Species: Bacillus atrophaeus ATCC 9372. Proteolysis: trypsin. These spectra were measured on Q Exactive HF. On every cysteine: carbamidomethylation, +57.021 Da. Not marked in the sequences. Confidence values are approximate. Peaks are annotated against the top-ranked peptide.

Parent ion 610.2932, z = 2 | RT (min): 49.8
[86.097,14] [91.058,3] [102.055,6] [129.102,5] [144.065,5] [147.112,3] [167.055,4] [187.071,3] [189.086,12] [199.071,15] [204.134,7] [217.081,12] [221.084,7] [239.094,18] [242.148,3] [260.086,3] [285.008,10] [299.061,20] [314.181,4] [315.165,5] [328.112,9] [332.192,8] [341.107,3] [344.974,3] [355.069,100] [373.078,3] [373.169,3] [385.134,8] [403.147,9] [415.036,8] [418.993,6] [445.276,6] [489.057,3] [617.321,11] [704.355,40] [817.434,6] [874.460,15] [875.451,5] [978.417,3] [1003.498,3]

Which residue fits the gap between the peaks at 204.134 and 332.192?
gap=128.058; residue=glutamine (Q); residue mass=128.059

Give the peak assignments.
mz,ion
86.10,imm(L/I)
102.06,imm(E)
129.10,y1-18
147.11,y1
187.07,internal EG
189.09,a2
199.07,b2-18
204.13,y2
217.08,b2
242.15,internal IQ
260.09,internal SGD
314.18,y3-18
315.17,y3-17
328.11,b3-18
332.19,y3
373.17,internal ISGD
385.13,b4-18
403.15,b4
445.28,y4
617.32,y6
704.36,y7
817.43,y8
874.46,y9
1003.50,y10

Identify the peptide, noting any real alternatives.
{"DTEGISGDIQGK": 0.99}

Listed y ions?
y1, y2, y3, y4, y6, y7, y8, y9 and y10.

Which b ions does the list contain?
b2 and b4.

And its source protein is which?
Lipoprotein (BATR1942_00260, A0ABN3Z639), residues 180 to 191.